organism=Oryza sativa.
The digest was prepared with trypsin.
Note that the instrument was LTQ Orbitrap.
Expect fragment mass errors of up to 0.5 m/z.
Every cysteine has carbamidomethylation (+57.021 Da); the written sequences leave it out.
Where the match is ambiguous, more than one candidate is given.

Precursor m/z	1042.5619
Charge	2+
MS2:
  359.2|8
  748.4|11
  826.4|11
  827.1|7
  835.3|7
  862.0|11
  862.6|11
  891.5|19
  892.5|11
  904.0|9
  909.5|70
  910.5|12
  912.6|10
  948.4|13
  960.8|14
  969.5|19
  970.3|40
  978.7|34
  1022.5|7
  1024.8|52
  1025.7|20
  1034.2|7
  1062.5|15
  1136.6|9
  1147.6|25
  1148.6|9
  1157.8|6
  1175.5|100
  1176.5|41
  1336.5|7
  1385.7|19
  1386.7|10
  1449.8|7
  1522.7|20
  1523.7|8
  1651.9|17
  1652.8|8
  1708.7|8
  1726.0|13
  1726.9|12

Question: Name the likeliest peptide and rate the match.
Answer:
1) RSDYILSLNIPLHEATNK	99%

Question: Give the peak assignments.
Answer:
1175.5	b10
909.5	y8
1176.5	b10 isotope
1147.6	a10
1522.7	b13
891.5	y8-18
1385.7	b12
969.5	b17^2
1651.9	b14
1062.5	b9
948.4	b8
1726.0	y15
910.5	y8 isotope
1726.9	y15 isotope
826.4	b14^2
892.5	y8-18 isotope
748.4	b6
862.0	b15^2
1386.7	b12 isotope
1136.6	y10
359.2	b3
1523.7	b13 isotope
1652.8	b14 isotope
835.3	b7
1022.5	y9
1336.5	y12
1034.2	parent-17^2
1449.8	y13
1157.8	b10-18

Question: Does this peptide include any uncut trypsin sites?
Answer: The peptide has 1, after R1.

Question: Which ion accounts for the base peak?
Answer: The peak at m/z 1175.5 is the ion b10, which here means the first 10 residues (RSDYILSLNI), charge 1+.

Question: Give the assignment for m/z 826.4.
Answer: m/z 826.4 is due to b14^2, that is, the first 14 residues (RSDYILSLNIPLHE), charge 2+.